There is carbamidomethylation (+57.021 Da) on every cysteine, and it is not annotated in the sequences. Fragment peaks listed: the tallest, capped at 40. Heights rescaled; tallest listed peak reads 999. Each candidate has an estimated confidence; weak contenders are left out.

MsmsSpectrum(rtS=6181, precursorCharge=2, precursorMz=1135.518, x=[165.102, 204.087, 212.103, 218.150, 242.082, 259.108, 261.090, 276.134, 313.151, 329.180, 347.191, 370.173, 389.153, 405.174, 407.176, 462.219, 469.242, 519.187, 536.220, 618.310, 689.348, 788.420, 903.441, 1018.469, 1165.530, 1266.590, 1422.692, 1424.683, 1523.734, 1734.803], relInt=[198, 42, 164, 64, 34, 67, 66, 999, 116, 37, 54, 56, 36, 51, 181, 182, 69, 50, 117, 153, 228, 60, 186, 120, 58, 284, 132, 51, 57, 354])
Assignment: FQMEPNTGVTFDDVAGVDEAK 0.99
Molecular formula: C98H148N24O36S
Bonds covered: 15 of 20
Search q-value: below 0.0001
Identified fragments: internal PN = 212.103, y2+ = 218.150, b2-NH3+ = 259.108, internal ME = 261.090, b2+ = 276.134, internal PNT = 313.151, y3-H2O+ = 329.180, y3+ = 347.191, internal PNTG = 370.173, b3+ = 407.176, y4+ = 462.219, internal PNTGV = 469.242, b4-NH3+ = 519.187, b4+ = 536.220, y6+ = 618.310, y7+ = 689.348, y8+ = 788.420, y9+ = 903.441, y10+ = 1018.469, y11+ = 1165.530, y12+ = 1266.590, y14+ = 1422.692, y15+ = 1523.734, y17+ = 1734.803

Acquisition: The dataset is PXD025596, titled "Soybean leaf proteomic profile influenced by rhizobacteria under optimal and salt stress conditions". Sample origin: Glycine max. The protein sample was treated with trypsin for digestion. Recorded on Q Exactive HF.